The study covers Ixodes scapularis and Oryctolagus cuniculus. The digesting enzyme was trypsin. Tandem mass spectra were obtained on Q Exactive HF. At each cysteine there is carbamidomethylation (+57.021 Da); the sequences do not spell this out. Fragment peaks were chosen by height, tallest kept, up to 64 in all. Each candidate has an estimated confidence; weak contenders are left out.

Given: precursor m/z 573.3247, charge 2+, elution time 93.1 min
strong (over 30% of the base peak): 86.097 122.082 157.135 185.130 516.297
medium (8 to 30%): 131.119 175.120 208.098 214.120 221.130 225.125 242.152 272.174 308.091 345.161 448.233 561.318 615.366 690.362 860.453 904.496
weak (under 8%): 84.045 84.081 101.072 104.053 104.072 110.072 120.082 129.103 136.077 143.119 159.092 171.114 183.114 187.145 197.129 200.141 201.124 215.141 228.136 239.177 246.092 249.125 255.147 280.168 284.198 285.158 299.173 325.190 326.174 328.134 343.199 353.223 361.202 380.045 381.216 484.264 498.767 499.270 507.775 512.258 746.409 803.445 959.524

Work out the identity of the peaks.
175.120 y1, 361.202 y2, 448.233 y3, 561.318 y4, 690.362 y5, 803.445 y6, 904.496 y7, 242.152 b2, 343.199 b3, 507.775 y8-H2O++, 225.125 b2-NH3, 325.190 b3-H2O, 326.174 b3-NH3, 84.045 imm E-H2O, 86.097 imm L/I, 101.072 imm Q, 159.092 imm W

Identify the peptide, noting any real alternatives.
LQTLELSWR 99%